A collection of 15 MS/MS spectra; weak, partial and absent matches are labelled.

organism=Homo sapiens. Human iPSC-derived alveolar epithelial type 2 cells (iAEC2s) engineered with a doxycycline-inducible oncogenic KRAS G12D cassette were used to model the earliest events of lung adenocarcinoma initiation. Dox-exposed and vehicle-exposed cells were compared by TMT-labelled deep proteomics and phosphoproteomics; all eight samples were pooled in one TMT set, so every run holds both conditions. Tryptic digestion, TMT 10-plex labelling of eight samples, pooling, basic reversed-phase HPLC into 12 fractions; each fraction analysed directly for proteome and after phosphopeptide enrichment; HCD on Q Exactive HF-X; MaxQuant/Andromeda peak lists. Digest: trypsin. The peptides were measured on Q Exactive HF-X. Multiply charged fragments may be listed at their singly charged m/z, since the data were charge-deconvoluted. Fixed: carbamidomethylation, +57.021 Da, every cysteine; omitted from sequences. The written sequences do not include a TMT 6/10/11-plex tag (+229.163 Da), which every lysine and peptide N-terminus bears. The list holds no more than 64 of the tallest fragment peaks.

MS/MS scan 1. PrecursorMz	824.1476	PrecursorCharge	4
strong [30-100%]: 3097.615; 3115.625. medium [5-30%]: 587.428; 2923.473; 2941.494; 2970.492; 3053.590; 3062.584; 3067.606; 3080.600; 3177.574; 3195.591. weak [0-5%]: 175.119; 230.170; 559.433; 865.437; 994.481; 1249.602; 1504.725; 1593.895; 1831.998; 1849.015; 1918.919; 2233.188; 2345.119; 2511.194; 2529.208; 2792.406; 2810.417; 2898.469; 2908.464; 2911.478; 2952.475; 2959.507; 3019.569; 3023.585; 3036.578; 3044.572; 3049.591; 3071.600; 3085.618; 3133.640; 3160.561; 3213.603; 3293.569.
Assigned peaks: y1 at 175.119 | y9 at 865.437 | y10 at 994.481 | y13 at 1249.602 | y16 at 1504.725 | y20 at 1918.919 | b1 at 587.428 | y25-H3PO4 at 2345.119 | a1 at 559.433 | precursor at 3293.569 | whole tag at 230.170
Interpretation: KPS(ph)GGS(ph)SRGNSRPGTPSAEGGSTSSTLR (prob. 0.35); KPS(ph)GGSS(ph)RGNSRPGTPSAEGGSTSSTLR (prob. 0.35); KPS(ph)GGSSRGNS(ph)RPGTPSAEGGSTSSTLR (prob. 0.10); KPSGGS(ph)S(ph)RGNSRPGTPSAEGGSTSSTLR (prob. 0.05)

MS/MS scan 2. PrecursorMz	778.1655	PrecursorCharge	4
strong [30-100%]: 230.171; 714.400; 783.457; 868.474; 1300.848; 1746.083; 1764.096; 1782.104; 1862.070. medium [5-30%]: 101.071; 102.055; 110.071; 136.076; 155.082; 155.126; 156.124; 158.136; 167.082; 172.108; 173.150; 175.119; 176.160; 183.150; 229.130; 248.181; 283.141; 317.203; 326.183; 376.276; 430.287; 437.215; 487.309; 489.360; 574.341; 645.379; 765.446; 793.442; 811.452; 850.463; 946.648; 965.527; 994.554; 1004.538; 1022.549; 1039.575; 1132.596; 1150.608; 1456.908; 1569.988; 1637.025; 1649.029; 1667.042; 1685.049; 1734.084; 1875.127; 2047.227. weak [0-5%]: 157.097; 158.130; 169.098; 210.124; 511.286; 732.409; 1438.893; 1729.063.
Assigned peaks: y1 at 376.276 | y5 at 946.648 | y8 at 1300.848 | y13 at 1862.070 | b1 at 317.203 | b2 at 430.287 | b3 at 487.309 | b4 at 574.341 | b5 at 645.379 | y10-H3PO4 at 1456.908 | y11-H3PO4 at 1569.988 | y12-H3PO4 at 1667.042 | y13-H3PO4 at 1764.096 | b6-H3PO4 at 714.400 | b7-H3PO4 at 811.452 | b8-H3PO4 at 868.474 | b9-H3PO4 at 965.527 | b10-H3PO4 at 1022.549 | b11-H3PO4 at 1150.608 | PG internal at 155.082 | GV internal at 157.097 | PGQ internal at 283.141 | PGPGQ internal at 437.215 | imm. Q at 101.071 | whole tag at 230.171
Interpretation: SLGSAS(ph)PGPGQPPLSS(ph)PTRGGVKK (prob. 0.70); SLGSAS(ph)PGPGQPPLS(ph)SPTRGGVKK (prob. 0.25)

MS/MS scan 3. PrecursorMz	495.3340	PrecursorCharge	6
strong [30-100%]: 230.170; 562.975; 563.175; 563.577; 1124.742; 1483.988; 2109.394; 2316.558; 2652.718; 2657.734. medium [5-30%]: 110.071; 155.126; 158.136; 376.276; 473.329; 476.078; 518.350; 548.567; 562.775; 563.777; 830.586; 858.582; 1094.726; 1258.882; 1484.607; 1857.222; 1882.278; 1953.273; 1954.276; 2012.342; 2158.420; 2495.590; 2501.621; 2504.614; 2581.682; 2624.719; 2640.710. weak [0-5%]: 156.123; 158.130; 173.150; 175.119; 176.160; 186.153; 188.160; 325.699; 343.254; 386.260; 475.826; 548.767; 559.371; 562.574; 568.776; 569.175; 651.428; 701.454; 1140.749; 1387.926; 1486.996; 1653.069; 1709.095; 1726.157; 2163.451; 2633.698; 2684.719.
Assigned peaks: y1 at 376.276 | y3 at 830.586 | y5 at 1258.882 | y6 at 1387.926 | y7 at 1486.996 | y10 at 2012.342 | y11 at 2109.394 | y14 at 2624.719 | b1 at 343.254 | b4 at 858.582 | b10 at 1709.095 | a3 at 473.329 | precursor++ at 1483.988 | whole tag at 230.170
Interpretation: LSAKPPAKVEAKPKK (prob. 0.98)

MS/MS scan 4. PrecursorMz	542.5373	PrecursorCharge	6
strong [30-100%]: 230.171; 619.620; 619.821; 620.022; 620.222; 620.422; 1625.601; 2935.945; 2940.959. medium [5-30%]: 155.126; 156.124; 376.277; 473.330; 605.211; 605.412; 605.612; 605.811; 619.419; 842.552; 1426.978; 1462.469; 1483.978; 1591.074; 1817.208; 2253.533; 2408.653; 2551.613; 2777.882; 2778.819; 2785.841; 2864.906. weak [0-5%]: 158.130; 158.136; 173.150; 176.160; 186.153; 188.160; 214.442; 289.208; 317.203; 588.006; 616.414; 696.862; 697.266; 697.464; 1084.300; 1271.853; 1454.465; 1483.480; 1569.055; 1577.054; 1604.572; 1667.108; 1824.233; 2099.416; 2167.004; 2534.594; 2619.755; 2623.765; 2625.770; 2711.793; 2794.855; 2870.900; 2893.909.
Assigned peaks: y1 at 376.277 | y2 at 473.330 | y7 at 1426.978 | y12 at 2408.653 | b1 at 317.203 | b4 at 842.552 | b9 at 1824.233 | b14 at 2777.882 | a1 at 289.208 | precursor++ at 1625.601 | whole tag at 230.171
Interpretation: SPAKPKAVKPKAAKPK (prob. 0.85)

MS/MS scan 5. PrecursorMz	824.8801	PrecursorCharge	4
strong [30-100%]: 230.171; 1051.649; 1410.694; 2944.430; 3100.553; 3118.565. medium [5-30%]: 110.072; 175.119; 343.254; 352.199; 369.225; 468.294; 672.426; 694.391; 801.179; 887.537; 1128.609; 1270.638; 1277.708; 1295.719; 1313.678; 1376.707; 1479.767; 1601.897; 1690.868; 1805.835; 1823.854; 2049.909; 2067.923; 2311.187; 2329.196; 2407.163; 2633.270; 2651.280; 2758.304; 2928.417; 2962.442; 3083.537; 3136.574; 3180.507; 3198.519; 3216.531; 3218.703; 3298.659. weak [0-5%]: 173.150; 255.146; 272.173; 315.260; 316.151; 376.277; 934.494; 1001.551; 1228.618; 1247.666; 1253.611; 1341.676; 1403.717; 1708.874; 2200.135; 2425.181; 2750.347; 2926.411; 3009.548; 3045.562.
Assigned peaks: y1 at 175.119 | y2 at 272.173 | y3 at 369.225 | y4 at 468.294 | y6 at 694.391 | y7 at 1051.649 | y9 at 1295.719 | b1 at 343.254 | b8 at 1270.638 | b9 at 1341.676 | y2-NH3 at 255.146 | y3-NH3 at 352.199 | y9-H2O at 1277.708 | y11-H3PO4 at 1479.767 | y13-H3PO4 at 1690.868 | b8-NH3 at 1253.611 | b10-H3PO4 at 1410.694 | a1 at 315.260 | a9 at 1313.678 | imm. H at 110.072 | whole tag at 230.171
Interpretation: ISNCCIHRAS(ph)PNS(ph)DEDKPEVPPR (prob. 0.98)

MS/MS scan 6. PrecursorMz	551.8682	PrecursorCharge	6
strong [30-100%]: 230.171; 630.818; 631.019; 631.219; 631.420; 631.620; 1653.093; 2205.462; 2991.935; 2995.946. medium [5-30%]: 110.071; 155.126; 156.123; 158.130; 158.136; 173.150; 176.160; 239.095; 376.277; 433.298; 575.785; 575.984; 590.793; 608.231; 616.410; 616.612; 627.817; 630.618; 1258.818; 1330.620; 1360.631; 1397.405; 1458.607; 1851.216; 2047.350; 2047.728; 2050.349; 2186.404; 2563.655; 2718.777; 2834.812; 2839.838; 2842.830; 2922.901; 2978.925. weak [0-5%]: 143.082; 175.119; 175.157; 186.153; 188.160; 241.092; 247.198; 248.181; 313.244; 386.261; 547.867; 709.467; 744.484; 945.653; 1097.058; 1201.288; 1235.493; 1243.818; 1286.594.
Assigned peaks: none
Interpretation: none found

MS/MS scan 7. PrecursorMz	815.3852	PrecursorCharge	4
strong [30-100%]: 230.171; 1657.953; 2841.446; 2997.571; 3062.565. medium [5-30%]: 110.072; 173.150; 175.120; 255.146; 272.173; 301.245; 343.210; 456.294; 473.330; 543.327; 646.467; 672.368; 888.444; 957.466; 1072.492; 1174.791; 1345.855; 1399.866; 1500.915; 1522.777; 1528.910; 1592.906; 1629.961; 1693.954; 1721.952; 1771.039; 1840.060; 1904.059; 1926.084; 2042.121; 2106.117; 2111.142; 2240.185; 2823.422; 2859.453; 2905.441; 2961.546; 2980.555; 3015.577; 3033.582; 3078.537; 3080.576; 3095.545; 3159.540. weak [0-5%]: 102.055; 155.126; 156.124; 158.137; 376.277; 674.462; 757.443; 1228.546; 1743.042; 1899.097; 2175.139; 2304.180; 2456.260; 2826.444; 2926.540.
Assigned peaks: y1 at 175.120 | y2 at 272.173 | y3 at 343.210 | y4 at 456.294 | y5 at 543.327 | y6 at 672.368 | y8 at 888.444 | b2 at 674.462 | b9 at 1592.906 | b10 at 1721.952 | y2-NH3 at 255.146 | y9-H3PO4 at 957.466 | y10-H3PO4 at 1072.492 | b8-CH4SO at 1399.866 | b9-CH4SO at 1528.910 | b10-CH4SO at 1657.953 | b11-CH4SO at 1771.039 | b12-H3PO4 at 1904.059 | b14-H3PO4 at 2106.117 | a2 at 646.467 | a10 at 1693.954 | imm. E at 102.055 | whole tag at 230.171
Interpretation: SKGGGKM(ox)NEEIS(ph)SDS(ph)ESESLAPR (prob. 0.55); SKGGGKM(ox)NEEISS(ph)DS(ph)ESESLAPR (prob. 0.40)

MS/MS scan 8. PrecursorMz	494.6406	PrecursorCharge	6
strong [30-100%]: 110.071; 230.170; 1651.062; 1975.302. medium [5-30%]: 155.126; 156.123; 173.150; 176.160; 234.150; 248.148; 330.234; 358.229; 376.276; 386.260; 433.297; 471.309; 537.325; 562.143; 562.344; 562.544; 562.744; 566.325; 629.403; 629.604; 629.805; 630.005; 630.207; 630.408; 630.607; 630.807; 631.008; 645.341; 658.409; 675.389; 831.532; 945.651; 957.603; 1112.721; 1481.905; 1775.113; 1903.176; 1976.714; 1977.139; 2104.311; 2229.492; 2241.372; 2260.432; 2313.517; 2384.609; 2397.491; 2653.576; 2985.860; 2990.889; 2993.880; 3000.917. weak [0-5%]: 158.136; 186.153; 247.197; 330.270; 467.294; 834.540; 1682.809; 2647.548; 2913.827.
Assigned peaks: y1 at 376.276 | y2 at 433.297 | y5 at 658.409 | y7 at 1112.721 | y11 at 1775.113 | y12 at 1903.176 | y13 at 2260.432 | y14 at 2397.491 | b1 at 358.229 | b2++ at 248.148 | b3 at 566.325 | a1 at 330.234 | a2 at 467.294 | precursor++ at 1481.905 | imm. H at 110.071 | whole tag at 230.170
Interpretation: QHAHKQSFAKPKGPAGK (prob. 0.99)

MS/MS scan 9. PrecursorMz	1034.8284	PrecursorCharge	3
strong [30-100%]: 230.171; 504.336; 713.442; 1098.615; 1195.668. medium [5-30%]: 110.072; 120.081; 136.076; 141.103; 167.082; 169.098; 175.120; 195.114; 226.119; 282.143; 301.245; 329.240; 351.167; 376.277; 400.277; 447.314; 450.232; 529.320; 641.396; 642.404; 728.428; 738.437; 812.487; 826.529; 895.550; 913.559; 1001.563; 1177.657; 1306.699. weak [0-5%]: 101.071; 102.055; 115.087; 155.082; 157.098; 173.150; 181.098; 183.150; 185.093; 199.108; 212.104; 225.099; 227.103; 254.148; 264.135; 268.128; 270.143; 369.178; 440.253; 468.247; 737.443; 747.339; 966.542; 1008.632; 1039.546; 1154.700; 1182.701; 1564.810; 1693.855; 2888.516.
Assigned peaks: y1 at 376.277 | y2 at 447.314 | y3 at 504.336 | y4 at 641.396 | y5 at 728.428 | y8 at 1001.563 | y9 at 1098.615 | y10 at 1195.668 | b1 at 329.240 | b2 at 400.277 | b3 at 529.320 | b4 at 642.404 | b5 at 713.442 | b6 at 826.529 | b7 at 913.559 | y10-H2O at 1177.657 | y11-H2O at 1306.699 | b7-H2O at 895.550 | b8-H2O at 1008.632 | b10-H3PO4 at 1182.701 | a1 at 301.245 | PS-CO internal at 157.098 | PS-H2O internal at 167.082 | PS internal at 185.093 | PP internal at 195.114 | EP-CO internal at 199.108 | SH internal at 225.099 | EP internal at 227.103 | PPS-H2O internal at 264.135 | PPS internal at 282.143 | PPSS internal at 369.178 | PPSSV internal at 468.247 | imm. E at 102.055 | imm. H at 110.072 | whole tag at 230.171
Interpretation: VAELALSLS(ph)STS(ph)DDEPPSSVSHGAK (prob. 0.30); VAELALSLSS(ph)TS(ph)DDEPPSSVSHGAK (prob. 0.25); VAELALSLS(ph)ST(ph)SDDEPPSSVSHGAK (prob. 0.15); VAELALSLSS(ph)T(ph)SDDEPPSSVSHGAK (prob. 0.10)

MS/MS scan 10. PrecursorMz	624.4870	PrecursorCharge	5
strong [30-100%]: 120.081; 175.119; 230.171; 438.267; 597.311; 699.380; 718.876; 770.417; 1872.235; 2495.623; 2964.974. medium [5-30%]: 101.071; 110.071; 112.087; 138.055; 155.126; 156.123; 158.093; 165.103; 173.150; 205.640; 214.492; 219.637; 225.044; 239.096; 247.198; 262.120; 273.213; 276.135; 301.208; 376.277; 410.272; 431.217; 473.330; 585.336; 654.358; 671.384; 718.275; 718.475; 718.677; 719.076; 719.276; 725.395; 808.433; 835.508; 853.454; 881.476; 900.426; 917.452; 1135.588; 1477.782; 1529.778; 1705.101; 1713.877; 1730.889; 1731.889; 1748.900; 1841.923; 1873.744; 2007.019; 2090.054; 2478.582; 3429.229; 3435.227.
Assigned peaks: y1 at 175.119 | y5 at 597.311 | b1 at 301.208 | b2 at 438.267 | b2++ at 219.637 | b3 at 585.336 | b4 at 699.380 | b5 at 770.417 | b6 at 917.452 | y1-NH3 at 158.093 | y13-H3PO4 at 1477.782 | b6-CH4SO at 853.454 | b6-NH3 at 900.426 | a1 at 273.213 | a2 at 410.272 | a4 at 671.384 | FN internal at 262.120 | FQ internal at 276.135 | imm. Q at 101.071 | imm. H at 110.071 | imm. R-NH3 at 112.087 | imm. F at 120.081 | whole tag at 230.171
Interpretation: AHFNAM(ox)FQPSS(ph)PTRRPGFS(ph)PTSHR (prob. 0.65); AHFNAM(ox)FQPS(ph)SPTRRPGFS(ph)PTSHR (prob. 0.10); AHFNAM(ox)FQPSS(ph)PT(ph)RRPGFSPTSHR (prob. 0.05)

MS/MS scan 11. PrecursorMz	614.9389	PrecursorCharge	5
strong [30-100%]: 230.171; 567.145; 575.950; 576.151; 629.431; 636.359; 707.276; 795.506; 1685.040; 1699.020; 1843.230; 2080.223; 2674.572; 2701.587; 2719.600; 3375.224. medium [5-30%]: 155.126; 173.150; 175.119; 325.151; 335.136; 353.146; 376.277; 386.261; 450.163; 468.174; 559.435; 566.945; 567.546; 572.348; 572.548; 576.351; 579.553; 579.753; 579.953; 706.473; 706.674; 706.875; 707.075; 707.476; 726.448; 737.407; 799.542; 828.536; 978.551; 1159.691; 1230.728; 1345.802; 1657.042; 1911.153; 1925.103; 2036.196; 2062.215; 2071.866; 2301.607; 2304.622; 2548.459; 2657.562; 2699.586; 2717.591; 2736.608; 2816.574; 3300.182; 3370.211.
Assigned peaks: y1 at 175.119 | y3 at 629.431 | b4 at 828.536 | b7 at 1159.691 | b8 at 1230.728 | b10 at 1685.040 | y5-H3PO4 at 795.506 | b14-H3PO4 at 2080.223 | a10 at 1657.042 | whole tag at 230.171
Interpretation: SGPKPFSAPKPQTS(ph)PS(ph)PKR (prob. 0.80); SGPKPFSAPKPQT(ph)SPS(ph)PKR (prob. 0.10)

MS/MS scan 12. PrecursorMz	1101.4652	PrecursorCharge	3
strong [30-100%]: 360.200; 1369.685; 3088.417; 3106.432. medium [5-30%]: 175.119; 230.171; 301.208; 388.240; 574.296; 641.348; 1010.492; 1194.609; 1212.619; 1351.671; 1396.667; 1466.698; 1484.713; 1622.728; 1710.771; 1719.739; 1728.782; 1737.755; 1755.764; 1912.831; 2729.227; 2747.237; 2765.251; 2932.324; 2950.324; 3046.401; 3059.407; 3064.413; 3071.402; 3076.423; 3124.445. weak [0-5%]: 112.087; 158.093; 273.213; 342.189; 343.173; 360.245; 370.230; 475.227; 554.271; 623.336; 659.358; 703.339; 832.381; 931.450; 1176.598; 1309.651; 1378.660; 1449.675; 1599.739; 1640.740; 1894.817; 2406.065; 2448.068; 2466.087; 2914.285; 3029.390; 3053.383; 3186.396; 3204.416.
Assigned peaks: y1 at 175.119 | y3 at 360.200 | y4 at 475.227 | y5 at 574.296 | y6 at 703.339 | y7 at 832.381 | y8 at 931.450 | y12 at 1369.685 | y13 at 1484.713 | y14 at 1599.739 | y15 at 1728.782 | b1 at 301.208 | b2 at 388.240 | y1-NH3 at 158.093 | y3-H2O at 342.189 | y3-NH3 at 343.173 | y12-H2O at 1351.671 | y13-H2O at 1466.698 | y15-H2O at 1710.771 | y17-H3PO4 at 1912.831 | y22-H3PO4 at 2466.087 | b2-H2O at 370.230 | b5-H3PO4 at 641.348 | b10-H3PO4 at 1194.609 | a1 at 273.213 | a2 at 360.245 | PGRQD internal at 554.271 | imm. R-NH3 at 112.087 | whole tag at 230.171
Interpretation: ASPSS(ph)PGRQDS(ph)DEDDGPQRVEEVDQGR (prob. 0.75); ASPS(ph)SPGRQDS(ph)DEDDGPQRVEEVDQGR (prob. 0.20)

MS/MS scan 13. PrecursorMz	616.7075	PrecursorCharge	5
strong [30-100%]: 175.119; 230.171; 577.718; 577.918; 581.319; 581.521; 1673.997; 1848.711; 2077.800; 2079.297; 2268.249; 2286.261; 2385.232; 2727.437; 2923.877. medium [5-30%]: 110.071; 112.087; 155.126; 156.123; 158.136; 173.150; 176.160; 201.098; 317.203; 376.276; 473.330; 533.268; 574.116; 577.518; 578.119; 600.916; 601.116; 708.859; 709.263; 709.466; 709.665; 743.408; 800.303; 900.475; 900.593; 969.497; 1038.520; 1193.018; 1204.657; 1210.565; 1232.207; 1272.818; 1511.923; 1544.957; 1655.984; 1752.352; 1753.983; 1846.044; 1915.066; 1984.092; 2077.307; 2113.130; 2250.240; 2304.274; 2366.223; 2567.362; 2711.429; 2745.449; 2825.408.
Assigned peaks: y1 at 175.119 | y5 at 533.268 | y7 at 743.408 | y10 at 1544.957 | y11 at 1673.997 | y13 at 1846.044 | b1 at 317.203 | b7 at 900.475 | y11-H2O at 1655.984 | y14-H3PO4 at 1915.066 | y18-H3PO4 at 2366.223 | b8-H3PO4 at 969.497 | imm. R-NH3 at 112.087 | whole tag at 230.171
Interpretation: SPSDAGRS(ph)S(ph)GDESKKPLPSSSR (prob. 0.45); SPS(ph)DAGRSS(ph)GDESKKPLPSSSR (prob. 0.35)

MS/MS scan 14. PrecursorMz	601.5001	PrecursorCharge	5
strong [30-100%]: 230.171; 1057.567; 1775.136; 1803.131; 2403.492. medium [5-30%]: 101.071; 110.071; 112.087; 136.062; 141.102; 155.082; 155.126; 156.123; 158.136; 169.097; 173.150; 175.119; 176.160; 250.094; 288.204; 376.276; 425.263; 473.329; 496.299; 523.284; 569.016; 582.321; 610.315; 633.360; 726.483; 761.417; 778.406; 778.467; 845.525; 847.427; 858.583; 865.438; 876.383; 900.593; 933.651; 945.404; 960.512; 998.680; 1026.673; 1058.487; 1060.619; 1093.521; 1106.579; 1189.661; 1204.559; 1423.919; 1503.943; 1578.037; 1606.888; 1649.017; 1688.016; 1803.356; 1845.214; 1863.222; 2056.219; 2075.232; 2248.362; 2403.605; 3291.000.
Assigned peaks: y1 at 175.119 | y2 at 288.204 | y3 at 425.263 | y4 at 496.299 | y5 at 633.360 | y6 at 761.417 | y8 at 960.512 | y9 at 1057.567 | b6 at 876.383 | b9 at 1204.559 | b3-H2O at 523.284 | b4-H3PO4 at 610.315 | b6-H3PO4 at 778.406 | b7-H3PO4 at 865.438 | b7-H2O at 945.404 | b8-H2O at 1058.487 | b9-H3PO4 at 1106.579 | imm. Q at 101.071 | imm. H at 110.071 | imm. R-NH3 at 112.087 | whole tag at 230.171
Interpretation: SHSS(ph)PASLQLGTGAGAAGSPAQQHAHLR (prob. 0.40); SHS(ph)SPASLQLGTGAGAAGSPAQQHAHLR (prob. 0.35); S(ph)HSSPASLQLGTGAGAAGSPAQQHAHLR (prob. 0.15)

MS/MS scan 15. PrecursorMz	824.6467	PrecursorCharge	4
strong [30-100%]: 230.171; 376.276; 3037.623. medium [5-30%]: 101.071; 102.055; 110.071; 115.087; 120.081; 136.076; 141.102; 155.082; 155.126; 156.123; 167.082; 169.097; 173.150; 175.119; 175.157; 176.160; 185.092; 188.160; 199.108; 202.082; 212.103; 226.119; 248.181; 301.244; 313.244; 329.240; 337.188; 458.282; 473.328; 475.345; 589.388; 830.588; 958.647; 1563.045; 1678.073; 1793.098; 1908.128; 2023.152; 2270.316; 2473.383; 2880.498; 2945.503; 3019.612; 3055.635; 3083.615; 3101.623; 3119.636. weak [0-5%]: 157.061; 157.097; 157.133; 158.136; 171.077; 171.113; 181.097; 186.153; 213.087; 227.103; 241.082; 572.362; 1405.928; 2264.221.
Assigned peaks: y1 at 376.276 | y3 at 830.588 | b1 at 329.240 | b2 at 458.282 | a1 at 301.244 | imm. E at 102.055 | imm. F at 120.081 | imm. Y at 136.076 | whole tag at 230.171
Interpretation: VEM(ox)YS(ph)GS(ph)DDDDDFNKLPKK (prob. 0.25); VEM(ox)Y(ph)SGS(ph)DDDDDFNKLPKK (prob. 0.20); VEM(ox)Y(ph)S(ph)GSDDDDDFNKLPKK (prob. 0.20)